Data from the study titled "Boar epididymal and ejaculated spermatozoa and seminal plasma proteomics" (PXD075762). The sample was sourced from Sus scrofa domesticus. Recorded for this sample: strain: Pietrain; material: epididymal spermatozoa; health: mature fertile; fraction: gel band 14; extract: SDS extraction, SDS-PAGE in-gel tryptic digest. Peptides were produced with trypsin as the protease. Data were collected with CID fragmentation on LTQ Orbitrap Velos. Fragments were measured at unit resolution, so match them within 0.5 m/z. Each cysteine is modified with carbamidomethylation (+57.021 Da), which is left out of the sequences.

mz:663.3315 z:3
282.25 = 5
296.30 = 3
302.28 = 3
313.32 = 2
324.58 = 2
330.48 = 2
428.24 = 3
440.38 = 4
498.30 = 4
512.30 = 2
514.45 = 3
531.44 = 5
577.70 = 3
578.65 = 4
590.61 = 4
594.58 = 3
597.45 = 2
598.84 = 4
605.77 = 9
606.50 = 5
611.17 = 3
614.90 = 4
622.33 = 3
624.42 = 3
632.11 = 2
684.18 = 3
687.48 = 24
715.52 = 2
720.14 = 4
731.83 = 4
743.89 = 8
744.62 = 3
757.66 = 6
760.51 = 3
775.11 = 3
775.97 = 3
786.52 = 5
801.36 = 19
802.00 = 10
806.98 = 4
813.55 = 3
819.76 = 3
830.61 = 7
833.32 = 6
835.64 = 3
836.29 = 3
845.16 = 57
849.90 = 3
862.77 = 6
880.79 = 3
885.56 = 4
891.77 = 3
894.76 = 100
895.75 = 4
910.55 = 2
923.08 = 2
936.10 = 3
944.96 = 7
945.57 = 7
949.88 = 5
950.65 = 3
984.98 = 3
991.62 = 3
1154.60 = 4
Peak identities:
ion	m/z
y16^2	894.76
y15^2	845.16
y12^2	687.48
y14^2	801.36
y11^2	605.77
y13^2	743.89
y17^2	944.96
Putative peptide: VTVSDLYAM[+15.9949]GFEPSATRK (firm)
Formula: C87H138N22O29S
Theoretical neutral mass: 1986.9721 Da
Explained intensity: 52%
Backbone bonds with an ion: 7 of 17
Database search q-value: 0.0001
Precursor neutral mass: 1986.973 Da